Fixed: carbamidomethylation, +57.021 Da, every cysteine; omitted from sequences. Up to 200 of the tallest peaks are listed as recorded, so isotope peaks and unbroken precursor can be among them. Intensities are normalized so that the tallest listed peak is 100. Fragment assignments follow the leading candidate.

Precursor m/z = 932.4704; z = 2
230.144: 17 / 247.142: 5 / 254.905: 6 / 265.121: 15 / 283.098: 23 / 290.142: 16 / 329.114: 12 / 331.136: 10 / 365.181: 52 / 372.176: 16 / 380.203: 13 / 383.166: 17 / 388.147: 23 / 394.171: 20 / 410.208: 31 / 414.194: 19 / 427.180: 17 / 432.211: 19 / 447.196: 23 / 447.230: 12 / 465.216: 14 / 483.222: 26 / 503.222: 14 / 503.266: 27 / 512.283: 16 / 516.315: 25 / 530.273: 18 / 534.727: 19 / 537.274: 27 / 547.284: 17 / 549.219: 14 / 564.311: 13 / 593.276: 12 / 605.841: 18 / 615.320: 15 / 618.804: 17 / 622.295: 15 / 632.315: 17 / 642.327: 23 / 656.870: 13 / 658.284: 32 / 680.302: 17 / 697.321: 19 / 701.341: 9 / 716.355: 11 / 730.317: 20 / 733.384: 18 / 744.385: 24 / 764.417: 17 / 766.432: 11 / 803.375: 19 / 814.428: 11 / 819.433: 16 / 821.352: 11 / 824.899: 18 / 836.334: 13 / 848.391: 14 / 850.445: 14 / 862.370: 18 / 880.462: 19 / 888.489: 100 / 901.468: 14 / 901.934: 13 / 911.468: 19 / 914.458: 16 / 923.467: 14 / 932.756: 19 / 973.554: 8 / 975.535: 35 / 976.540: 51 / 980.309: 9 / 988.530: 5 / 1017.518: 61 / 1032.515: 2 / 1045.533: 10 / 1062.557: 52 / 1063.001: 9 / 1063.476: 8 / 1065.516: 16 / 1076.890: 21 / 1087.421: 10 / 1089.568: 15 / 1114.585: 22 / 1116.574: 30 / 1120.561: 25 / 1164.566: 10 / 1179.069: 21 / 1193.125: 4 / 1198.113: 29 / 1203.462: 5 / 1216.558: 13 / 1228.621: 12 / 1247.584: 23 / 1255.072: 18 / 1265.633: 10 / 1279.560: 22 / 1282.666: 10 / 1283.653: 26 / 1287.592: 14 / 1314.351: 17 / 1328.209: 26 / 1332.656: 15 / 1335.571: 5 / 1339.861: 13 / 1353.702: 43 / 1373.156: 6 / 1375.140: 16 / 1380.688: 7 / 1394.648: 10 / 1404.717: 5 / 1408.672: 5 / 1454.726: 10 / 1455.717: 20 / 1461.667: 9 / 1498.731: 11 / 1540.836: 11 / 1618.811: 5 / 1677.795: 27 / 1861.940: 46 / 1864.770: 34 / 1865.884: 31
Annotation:
y2 +DR	290.142
y4 +LL	516.315
y7 +PFQ	888.489
y8 +S	975.535
y9 +S	1062.557
y11 +GY	1282.666
y12 +A	1353.702
y13 +T	1454.726
b2 +VF	247.142
b3 +Y	410.208
y9-NH3	1045.533
y11-NH3	1265.633
parent-H2O^2+	923.467
Assignment: VFYTAGYSSPFQLLDR (0.99)
Mods: none; Error: +3.2 ppm; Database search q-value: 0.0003; From protein: Heme-binding protein 2 (Hebp2, Q9WU63); Protein positions: 173-188; Observed mass: 1862.926 Da; Residues the ladder does not order: V1-F2, G6-Y7, P10-Q12, D15-R16

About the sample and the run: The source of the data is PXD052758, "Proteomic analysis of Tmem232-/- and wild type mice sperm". Taxonomy: Mus musculus. The sample: material: sperm from caudal epididymis; time: 8 weeks old; multiplexed genotypes: Tmem232 knockout and wild type. Digestion protease: trypsin. The instrument in this experiment was timsTOF Pro. Processing: isotope clusters collapsed and converted to charge 1; other peaks left as measured.